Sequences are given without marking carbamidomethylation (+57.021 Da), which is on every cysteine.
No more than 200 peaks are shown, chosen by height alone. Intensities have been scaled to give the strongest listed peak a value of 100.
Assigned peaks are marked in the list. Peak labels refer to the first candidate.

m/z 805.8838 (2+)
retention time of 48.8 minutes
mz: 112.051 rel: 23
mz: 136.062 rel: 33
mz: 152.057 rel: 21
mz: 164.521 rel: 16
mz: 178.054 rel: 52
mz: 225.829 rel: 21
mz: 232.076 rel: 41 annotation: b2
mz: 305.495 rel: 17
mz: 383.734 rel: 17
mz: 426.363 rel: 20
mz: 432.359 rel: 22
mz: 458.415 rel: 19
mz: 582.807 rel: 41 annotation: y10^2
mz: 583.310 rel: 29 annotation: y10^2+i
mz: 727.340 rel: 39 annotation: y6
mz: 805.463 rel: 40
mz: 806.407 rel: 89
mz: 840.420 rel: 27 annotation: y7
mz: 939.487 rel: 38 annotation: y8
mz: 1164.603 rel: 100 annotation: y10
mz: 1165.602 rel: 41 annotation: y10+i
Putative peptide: ACTNPQVIEQHDAK
Estimated confidence: strong
Mods: only the fixed ones; Calculated monoisotopic mass: 1609.7519 Da; Mass error: +0.7 ppm; Matched intensity: 48%; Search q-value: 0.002; Protein match: Probable malate:quinone oxidoreductase 2 (mqo2, P65424); Location: 274-287; Peptide ends: one end was not made by the enzyme; Order taken from the database: A1-C2, T3-N4, P5-Q6, E9-K14

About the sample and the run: The specimen is from Staphylococcus aureus. The peptides result from digestion with trypsin.